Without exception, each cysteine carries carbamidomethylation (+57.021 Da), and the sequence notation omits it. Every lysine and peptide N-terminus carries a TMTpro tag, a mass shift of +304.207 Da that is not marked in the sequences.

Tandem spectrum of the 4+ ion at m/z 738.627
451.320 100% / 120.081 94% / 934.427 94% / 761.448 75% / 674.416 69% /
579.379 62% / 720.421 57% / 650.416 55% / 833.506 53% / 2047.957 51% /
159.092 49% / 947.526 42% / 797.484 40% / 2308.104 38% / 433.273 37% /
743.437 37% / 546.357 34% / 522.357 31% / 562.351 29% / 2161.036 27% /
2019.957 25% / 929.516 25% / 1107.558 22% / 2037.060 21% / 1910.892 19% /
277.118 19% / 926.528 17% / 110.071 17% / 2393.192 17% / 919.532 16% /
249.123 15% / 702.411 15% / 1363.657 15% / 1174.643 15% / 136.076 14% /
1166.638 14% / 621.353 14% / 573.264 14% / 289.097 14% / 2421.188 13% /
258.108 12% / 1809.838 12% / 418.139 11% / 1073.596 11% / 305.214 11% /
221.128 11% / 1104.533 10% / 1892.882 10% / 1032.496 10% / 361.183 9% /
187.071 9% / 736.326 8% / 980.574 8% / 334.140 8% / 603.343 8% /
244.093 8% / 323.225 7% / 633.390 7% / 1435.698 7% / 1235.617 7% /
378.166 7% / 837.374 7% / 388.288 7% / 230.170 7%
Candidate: QLQSWCQEAGEGVTFEFAQK
Est. probability: 99%
Molecular formula: C119[13C]14H201N29[15N]4O40S
Share of listed intensity explained: 59%
Cleavages seen: 15 of 19
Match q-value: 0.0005
Neutral mass: 2950.479 Da
Fragment ions:
451.320 100% "y(1)" / 120.081 94% "imm. F" / 934.427 94% "?" / 761.448 75% "b(4)" / 674.416 69% "b(3)" /
579.379 62% "y(2)" / 720.421 57% "?" / 650.416 55% "y(3)" / 833.506 53% "?" / 2047.957 51% "?" /
159.092 49% "imm. W" / 947.526 42% "b(5)" / 797.484 40% "y(4)" / 2308.104 38% "?" / 433.273 37% "b(1)" /
743.437 37% "b(4)-H2O" / 546.357 34% "b(2)" / 522.357 31% "?" / 562.351 29% "y(2)-NH3" / 2161.036 27% "?" /
2019.957 25% "?" / 929.516 25% "b(5)-H2O" / 1107.558 22% "b(6)" / 2037.060 21% "?" / 1910.892 19% "?" /
277.118 19% "int FE" / 926.528 17% "y(5)" / 110.071 17% "?" / 2393.192 17% "?" / 919.532 16% "a(5)" /
249.123 15% "int TF" / 702.411 15% "?" / 1363.657 15% "?" / 1174.643 15% "y(7)" / 136.076 14% "?" /
1166.638 14% "?" / 621.353 14% "?" / 573.264 14% "?" / 289.097 14% "int CQ" / 2421.188 13% "?" /
258.108 12% "int QE" / 1809.838 12% "?" / 418.139 11% "int CQE" / 1073.596 11% "y(6)" / 305.214 11% "tag ion" /
221.128 11% "int TF-CO" / 1104.533 10% "?" / 1892.882 10% "?" / 1032.496 10% "?" / 361.183 9% "?" /
187.071 9% "int GE" / 736.326 8% "?" / 980.574 8% "?" / 334.140 8% "?" / 603.343 8% "?" /
244.093 8% "int GEG" / 323.225 7% "?" / 633.390 7% "y(3)-NH3" / 1435.698 7% "b(9)" / 1235.617 7% "b(7)" /
378.166 7% "int TFE" / 837.374 7% "?" / 388.288 7% "?" / 230.170 7% "?"

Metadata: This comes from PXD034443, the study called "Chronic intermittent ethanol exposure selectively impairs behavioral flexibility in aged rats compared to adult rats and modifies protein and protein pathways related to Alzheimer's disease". The sample is from Rattus norvegicus. Conditions of this sample: material: hippocampus; time: aged (70 weeks old at start); tmt mix: ethanol gavage and water gavage rats; fraction: 1. Digestion of the proteins employed trypsin. Instrument of acquisition: Q Exactive HF.